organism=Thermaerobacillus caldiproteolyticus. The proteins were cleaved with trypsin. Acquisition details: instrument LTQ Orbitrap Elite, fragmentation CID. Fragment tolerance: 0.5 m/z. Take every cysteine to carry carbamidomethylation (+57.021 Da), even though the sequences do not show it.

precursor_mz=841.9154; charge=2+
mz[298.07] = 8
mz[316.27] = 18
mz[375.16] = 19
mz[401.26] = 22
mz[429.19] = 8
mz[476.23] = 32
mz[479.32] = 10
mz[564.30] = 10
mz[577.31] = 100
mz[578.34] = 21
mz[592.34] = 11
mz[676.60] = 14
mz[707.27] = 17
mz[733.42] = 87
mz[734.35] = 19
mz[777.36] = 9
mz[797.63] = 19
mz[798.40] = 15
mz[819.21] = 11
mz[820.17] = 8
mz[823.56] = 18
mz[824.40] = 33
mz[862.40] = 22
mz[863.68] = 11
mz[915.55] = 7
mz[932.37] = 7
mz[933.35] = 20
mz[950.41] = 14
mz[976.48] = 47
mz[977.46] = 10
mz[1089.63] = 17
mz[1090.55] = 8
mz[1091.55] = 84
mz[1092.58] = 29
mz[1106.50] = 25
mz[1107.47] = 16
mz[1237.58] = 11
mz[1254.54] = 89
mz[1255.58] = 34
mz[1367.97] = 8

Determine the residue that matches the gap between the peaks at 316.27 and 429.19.
That is a gap of 112.92, so it matches leucine or isoleucine (L/I) (residue mass 113.08).

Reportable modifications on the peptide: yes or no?
No, there is none to report.

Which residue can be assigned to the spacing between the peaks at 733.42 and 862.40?
Observed difference: 128.98. Matching residue: glutamate (E). Residue mass: 129.04.

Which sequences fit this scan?
ISDIYDNEGVTTSLR
Confidence: 0.99

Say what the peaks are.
{"y3": 375.16, "y4": 476.23, "y5": 577.31, "y7": 733.42, "y8": 862.40, "y9": 976.48, "y10": 1091.55, "y11": 1254.54, "b3": 316.27, "b4": 429.19, "b5": 592.34, "b6": 707.27, "b8": 950.41, "b10": 1106.50, "y11-NH3": 1237.58, "b3-H2O": 298.07, "b8-H2O": 932.37, "b8-NH3": 933.35, "a4": 401.26, "a5": 564.30, "y5 M+1": 578.34, "y7 M+1": 734.35, "y9 M+1": 977.46, "y10 M+1": 1092.58, "b10 M+1": 1107.47, "y11 M+1": 1255.58}

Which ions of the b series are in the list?
b3, b4, b5, b6, b8 and b10.

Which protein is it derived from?
Phosphopentomutase (deoB, A0A7W0BYD9), residues 242 to 256.

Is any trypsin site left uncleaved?
None were missed.